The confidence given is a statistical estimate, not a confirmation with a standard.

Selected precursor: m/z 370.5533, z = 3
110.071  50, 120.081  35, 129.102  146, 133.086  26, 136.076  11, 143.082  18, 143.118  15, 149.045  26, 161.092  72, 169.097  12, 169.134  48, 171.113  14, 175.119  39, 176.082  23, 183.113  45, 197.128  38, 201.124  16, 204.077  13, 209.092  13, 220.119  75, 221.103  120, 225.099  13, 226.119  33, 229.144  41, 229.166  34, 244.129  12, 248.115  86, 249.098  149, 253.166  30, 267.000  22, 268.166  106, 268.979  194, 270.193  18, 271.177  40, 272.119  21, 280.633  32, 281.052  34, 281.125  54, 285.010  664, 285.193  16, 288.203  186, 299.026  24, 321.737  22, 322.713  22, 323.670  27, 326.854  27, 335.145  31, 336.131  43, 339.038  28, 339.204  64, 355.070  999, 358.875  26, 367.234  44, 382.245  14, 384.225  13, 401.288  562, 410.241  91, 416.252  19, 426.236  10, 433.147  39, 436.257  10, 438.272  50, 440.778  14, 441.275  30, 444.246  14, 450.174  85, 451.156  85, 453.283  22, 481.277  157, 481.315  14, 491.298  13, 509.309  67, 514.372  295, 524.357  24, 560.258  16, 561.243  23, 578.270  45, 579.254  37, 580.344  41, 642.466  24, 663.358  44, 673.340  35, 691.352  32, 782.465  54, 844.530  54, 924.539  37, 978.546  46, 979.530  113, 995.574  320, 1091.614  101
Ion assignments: 288.203: y2 +RL, 401.288: y3 +I, 514.372: y4 +I, 642.466: y5 +K, 321.737: y5^2, 844.530: y7 +SD, 491.298: y8^2 +H, 978.546: b8, 270.193: y2-H2O, 271.177: y2-NH3, 248.115: b2-H2O, 249.098: b2-NH3, 335.145: b3-H2O, 336.131: b3-NH3, 450.174: b4-H2O, 451.156: b4-NH3, 578.270: b5-H2O, 579.254: b5-NH3, 691.352: b6-H2O, 444.246: int. SDKI, 110.071: imm(H)
What it could be:
#1 QHSDKIIRL (firm, 99%)
Modifications: none; Elemental formula: C48H84N16O14; Calculated mass: 1108.6353 Da; Precursor mass error: +2.5 ppm; Bond coverage: 7 of 8; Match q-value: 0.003; Protein: Dual specificity protein kinase TTK (TTK, P33981); Protein positions: 580-588

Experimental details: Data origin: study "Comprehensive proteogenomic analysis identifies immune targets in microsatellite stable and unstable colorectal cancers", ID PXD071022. Organism of origin: Homo sapiens. Experimental condition: material: primary tumor tissue (colon); clinical group: colorectal adenocarcinoma; extract: HLA class I peptides (W6/32 immunoprecipitation). Data were acquired on peptides that had not been treated with a protease. MS instrument: Orbitrap Ascend.